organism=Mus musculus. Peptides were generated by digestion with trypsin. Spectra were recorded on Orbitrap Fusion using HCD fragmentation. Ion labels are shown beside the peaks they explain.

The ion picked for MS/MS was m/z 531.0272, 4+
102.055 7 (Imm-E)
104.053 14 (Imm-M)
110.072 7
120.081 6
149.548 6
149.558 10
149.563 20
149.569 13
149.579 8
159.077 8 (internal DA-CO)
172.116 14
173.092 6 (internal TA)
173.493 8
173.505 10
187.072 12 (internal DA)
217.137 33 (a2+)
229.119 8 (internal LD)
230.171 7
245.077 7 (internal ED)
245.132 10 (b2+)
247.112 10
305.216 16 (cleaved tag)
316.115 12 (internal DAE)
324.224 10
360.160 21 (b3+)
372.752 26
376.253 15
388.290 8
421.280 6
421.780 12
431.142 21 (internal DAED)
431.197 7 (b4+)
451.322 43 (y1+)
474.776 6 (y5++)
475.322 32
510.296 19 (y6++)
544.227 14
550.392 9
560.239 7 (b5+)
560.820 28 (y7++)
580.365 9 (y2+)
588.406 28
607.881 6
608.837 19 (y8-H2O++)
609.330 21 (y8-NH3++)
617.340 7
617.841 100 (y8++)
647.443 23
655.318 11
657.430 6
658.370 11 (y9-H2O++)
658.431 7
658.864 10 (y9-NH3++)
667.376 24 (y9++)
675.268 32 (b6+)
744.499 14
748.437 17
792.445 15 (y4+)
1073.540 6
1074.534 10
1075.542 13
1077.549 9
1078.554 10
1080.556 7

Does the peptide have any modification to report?
Yes. Mods: a TMTpro tag on K16.

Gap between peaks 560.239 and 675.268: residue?
The peaks are 115.029 apart, matching aspartate (D) with residue mass 115.027.

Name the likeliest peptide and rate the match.
* MLDAEDIVNTARPDEK(+304.21) | 0.99

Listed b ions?
b2, b3, b4, b5 and b6.

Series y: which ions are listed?
y1, y2, y4, y5, y6, y7, y8 and y9.